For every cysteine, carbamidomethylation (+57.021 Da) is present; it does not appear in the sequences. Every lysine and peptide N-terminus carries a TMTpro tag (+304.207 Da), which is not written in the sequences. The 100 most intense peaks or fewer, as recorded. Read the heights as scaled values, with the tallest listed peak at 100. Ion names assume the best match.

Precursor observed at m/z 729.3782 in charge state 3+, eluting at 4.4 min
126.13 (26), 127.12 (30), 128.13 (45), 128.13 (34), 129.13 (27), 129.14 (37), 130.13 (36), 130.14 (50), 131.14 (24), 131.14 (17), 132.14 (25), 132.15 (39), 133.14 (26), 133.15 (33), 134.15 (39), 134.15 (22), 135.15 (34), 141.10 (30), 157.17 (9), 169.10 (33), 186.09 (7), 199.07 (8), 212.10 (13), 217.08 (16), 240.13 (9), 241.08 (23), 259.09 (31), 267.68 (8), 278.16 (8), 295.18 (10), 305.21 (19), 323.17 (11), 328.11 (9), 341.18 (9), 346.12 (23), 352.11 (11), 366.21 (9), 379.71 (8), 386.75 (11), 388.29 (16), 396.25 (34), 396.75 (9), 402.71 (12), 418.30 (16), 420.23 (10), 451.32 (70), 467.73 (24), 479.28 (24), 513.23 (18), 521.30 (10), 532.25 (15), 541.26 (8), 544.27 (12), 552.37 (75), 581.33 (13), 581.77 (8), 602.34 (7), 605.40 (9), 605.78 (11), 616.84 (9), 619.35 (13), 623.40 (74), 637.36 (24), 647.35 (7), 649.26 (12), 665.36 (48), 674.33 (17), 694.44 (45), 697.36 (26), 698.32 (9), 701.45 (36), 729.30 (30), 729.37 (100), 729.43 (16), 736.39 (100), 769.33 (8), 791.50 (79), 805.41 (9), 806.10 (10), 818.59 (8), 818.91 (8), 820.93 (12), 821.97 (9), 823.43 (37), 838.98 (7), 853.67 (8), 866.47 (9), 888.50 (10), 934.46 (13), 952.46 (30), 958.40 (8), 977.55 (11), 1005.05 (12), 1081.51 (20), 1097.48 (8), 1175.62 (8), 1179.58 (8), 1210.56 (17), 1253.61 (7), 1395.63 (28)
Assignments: 451.32 y1 +K; 552.37 y2 +T; 623.40 y3 +A; 694.44 y4 +A; 791.50 y5 +P; 396.25 y5++; 479.28 b2 +SS; 665.36 b3 +W; 736.39 b4 +A; 823.43 b5 +S; 952.46 b6 +E; 1081.51 b7 +E; 1210.56 b8 +E; 1395.63 b10 +AN; 267.68 y2-H2O++; 888.50 y6-NH3; 647.35 b3-H2O; 805.41 b5-H2O; 934.46 b6-H2O; 637.36 a3; 729.37 precursor+++; 141.10 internal PA-CO; 169.10 internal PA; 186.09 internal AN; 199.07 internal SE-H2O; 212.10 internal NP; 217.08 internal SE; 240.13 internal PAA; 241.08 internal EE-H2O; 259.09 internal EE; 328.11 internal SEE-H2O; 341.18 internal PAAT; 346.12 internal SEE; 305.21 whole tag; 126.13 reporter ion; 127.12 reporter ion; 128.13 reporter ion; 128.13 reporter ion; 129.13 reporter ion; 129.14 reporter ion; 130.13 reporter ion; 130.14 reporter ion; 131.14 reporter ion; 131.14 reporter ion; 132.14 reporter ion; 132.15 reporter ion; 133.14 reporter ion; 133.15 reporter ion; 134.15 reporter ion; 134.15 reporter ion; 135.15 reporter ion; 396.75 y5++ 13C
Peptide: SSWASEEEANPAATK 99%
Mods: only the fixed ones
Calculated mass: 2185.1148 Da
Matched intensity: 74%
Cleavages seen: 12 of 14
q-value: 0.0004
Species: Homo sapiens
Order taken from the database: S1-S2, A9-N10

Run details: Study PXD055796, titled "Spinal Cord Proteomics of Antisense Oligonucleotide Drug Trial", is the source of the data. Material from Homo sapiens was analysed. Conditions of this sample: run type: fraction series; material: spinal cord tissue; extract: high-pH reversed-phase peptide fraction; fraction: 58. Proteins were digested with trypsin. Measured on Orbitrap Astral (HCD).